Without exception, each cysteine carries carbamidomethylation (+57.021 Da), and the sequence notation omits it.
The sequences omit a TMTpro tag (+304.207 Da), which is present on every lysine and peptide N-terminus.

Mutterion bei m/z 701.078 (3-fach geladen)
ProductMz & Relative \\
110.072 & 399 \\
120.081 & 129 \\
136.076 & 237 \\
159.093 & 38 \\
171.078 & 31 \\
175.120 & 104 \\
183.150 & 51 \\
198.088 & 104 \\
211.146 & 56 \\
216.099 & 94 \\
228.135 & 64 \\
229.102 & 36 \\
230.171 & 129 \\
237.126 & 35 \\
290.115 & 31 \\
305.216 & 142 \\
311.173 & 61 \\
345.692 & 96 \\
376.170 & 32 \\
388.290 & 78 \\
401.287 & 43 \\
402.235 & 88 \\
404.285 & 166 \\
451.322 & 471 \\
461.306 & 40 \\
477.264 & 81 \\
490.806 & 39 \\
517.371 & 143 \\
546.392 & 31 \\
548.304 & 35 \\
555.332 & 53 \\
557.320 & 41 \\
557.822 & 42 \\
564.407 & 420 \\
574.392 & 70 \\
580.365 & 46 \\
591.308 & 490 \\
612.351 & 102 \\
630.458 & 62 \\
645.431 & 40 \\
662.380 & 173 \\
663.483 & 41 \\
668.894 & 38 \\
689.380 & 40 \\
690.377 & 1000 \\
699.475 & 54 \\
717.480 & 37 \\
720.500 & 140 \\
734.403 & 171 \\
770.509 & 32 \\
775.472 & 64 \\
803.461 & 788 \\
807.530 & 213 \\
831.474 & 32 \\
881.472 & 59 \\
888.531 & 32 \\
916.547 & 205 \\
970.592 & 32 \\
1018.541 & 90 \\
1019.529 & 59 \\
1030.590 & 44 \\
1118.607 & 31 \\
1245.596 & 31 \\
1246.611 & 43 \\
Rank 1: GDNVLINTYSGVLK
Assignment confidence: almost certain, 99%
Theoretical neutral mass: 2100.2076 Da | Backbone bonds with an ion: 11 of 13 | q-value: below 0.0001 | Protein match: Mitogen-activated protein kinase kinase kinase 5 (Map3k5, O35099) | Residues: 813-826 | Observed mass: 2100.212 Da | Order not shown by the fragments: G1-D2, G11-V12
Peak identities: {"690.377": "b4", "803.461": "b5", "591.308": "b3", "451.322": "y1", "564.407": "y2", "136.076": "Imm-Y", "807.530": "y5", "916.547": "b6", "662.380": "a4", "305.216": "tag ion", "720.500": "y4", "198.088": "internal-NT-H2O", "216.099": "internal-NT", "477.264": "b2", "228.135": "internal-IN", "775.472": "a5", "1030.590": "b7", "970.592": "y6", "546.392": "y2-H2O"}

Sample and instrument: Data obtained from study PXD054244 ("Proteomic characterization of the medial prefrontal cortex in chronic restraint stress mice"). This sample is of Mus musculus origin. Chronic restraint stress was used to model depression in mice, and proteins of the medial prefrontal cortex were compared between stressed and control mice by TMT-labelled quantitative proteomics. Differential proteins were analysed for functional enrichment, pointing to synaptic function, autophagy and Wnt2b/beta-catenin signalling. Sample conditions: material: medial prefrontal cortex. Proteolysis was carried out with trypsin. Mass spectrometer used: Orbitrap Fusion Lumos.